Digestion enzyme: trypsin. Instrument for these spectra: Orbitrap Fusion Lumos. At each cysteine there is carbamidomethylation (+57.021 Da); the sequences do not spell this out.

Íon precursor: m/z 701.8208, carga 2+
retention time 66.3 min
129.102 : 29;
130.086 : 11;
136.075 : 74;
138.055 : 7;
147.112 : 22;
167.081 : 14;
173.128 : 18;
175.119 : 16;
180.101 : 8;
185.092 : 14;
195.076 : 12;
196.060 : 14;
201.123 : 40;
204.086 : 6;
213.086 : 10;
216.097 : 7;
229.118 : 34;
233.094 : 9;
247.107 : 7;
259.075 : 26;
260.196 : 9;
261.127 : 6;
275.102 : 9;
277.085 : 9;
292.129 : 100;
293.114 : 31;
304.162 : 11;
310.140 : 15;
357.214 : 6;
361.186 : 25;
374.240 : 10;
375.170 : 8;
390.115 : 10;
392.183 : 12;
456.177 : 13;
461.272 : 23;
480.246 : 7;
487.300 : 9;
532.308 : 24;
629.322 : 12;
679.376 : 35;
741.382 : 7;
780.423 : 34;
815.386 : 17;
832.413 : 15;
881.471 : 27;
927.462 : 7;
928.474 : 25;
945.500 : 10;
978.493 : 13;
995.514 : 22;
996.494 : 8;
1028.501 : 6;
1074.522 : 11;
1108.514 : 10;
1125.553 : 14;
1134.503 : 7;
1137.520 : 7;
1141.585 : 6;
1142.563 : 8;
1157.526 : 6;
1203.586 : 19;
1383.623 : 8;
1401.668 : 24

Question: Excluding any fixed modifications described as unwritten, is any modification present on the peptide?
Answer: Yes. Present: oxidation on M2.

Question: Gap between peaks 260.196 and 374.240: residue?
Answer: The distance between the peaks is 114.044, which fits the residue mass of asparagine (N), 114.043.

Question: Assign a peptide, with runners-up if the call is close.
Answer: {"EM[+15.9949]MNTTFASNIK": "98%"}

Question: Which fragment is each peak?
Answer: 147.112 -> y1 | 260.196 -> y2 | 374.240 -> y3 | 461.272 -> y4 | 532.308 -> y5 | 679.376 -> y6 | 780.423 -> y7 | 881.471 -> y8 | 995.514 -> y9 | 277.085 -> b2 | 129.102 -> y1-H2O | 130.086 -> y1-NH3 | 357.214 -> y3-NH3 | 978.493 -> y9-NH3 | 213.086 -> b2-CH4SO | 259.075 -> b2-H2O | 390.115 -> b3-H2O

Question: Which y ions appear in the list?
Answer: y1, y2, y3, y4, y5, y6, y7, y8 and y9.